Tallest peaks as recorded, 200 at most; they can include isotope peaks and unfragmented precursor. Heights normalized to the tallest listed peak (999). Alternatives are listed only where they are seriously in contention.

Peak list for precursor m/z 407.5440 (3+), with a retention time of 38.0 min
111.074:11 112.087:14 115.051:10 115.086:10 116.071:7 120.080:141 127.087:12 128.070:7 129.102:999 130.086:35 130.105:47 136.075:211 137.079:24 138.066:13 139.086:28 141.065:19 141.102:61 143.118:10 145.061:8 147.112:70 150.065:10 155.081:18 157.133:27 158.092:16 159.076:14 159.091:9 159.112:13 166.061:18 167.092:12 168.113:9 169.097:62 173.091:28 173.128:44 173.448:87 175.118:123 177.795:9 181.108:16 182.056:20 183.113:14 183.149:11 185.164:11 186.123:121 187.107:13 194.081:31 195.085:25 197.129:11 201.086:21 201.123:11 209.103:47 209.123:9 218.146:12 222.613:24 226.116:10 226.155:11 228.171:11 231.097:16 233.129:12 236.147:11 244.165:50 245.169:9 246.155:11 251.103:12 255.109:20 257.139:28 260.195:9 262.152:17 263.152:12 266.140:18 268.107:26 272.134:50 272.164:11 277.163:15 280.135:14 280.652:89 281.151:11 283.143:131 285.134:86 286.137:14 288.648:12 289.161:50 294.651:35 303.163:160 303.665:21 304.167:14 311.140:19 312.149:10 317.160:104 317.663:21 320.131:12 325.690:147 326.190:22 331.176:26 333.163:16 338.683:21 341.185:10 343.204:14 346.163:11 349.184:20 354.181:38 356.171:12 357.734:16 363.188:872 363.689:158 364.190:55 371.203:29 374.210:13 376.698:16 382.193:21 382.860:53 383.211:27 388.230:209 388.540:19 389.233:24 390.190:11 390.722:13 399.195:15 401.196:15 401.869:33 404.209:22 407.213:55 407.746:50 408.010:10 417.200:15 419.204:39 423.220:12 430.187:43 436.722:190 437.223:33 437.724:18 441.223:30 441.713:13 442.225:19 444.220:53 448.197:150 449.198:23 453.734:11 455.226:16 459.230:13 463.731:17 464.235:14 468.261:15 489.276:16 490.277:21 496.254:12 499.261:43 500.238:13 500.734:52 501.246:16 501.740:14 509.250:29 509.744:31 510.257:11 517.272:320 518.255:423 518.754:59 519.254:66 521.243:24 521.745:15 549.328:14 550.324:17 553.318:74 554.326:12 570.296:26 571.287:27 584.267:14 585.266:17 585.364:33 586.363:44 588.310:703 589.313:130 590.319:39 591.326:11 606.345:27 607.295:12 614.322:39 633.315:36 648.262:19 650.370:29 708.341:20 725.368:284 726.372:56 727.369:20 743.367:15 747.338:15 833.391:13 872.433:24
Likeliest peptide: GKYFHAEVNR - 99%
Monoisotopic mass: 1219.6098 Da; Intensity explained: 59%; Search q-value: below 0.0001; Measured neutral mass: 1219.610 Da; Order taken from the database: G1-K2
Peak identities:
immonium R-NH3 112.087
immonium F 120.080
immonium Y 136.075
immonium Y iso1 137.079
y_1-NH3 158.092
b_2-H2O 168.113
b_2-NH3 169.097
internal AE-CO 173.091
y_1 175.118
internal HA-CO 181.108
b_2 186.123
internal AE 201.086
internal HA 209.103
internal FH-CO 257.139
y_2-NH3 272.134
internal YF-CO 283.143
internal FH 285.134
internal FH iso1 286.137
y_2 289.161
internal YF 311.140
b_5 2+ 317.160
b_5 2+ iso1 317.663
b_3-H2O 331.176
b_3 349.184
y_6-H2O 2+ 354.181
internal FHA 356.171
y_6 2+ 363.188
y_6 2+ iso1 363.689
y_6 2+ iso2 364.190
y_3-NH3 371.203
y_3 388.230
y_3 iso1 389.233
p-NH3 3+ 401.869
b_7 2+ 417.200
y_7 2+ 436.722
y_7 2+ iso1 437.223
y_7 2+ iso2 437.724
internal YFH 448.197
internal YFH iso1 449.198
a_4 468.261
b_4 496.254
y_4-H2O 499.261
y_8-H2O 2+ 509.250
y_8-NH3 2+ 509.744
y_4 517.272
y_8 2+ 518.255
y_8 2+ iso1 518.754
y_8 2+ iso2 519.254
y_5-H2O 570.296
y_5-NH3 571.287
y_5 588.310
y_5 iso1 589.313
y_5 iso2 590.319
y_5 iso3 591.326
b_5 633.315
y_6-NH3 708.341
y_6 725.368
y_6 iso1 726.372
y_6 iso2 727.369
b_7 833.391
y_7 872.433

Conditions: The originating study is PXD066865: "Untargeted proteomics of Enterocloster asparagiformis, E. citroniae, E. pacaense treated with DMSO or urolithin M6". Sample details: material: cell lysate; treatment: vehicle (DMSO); time: 4 h. The protease here was trypsin. What were the spectra measured on? Orbitrap Fusion.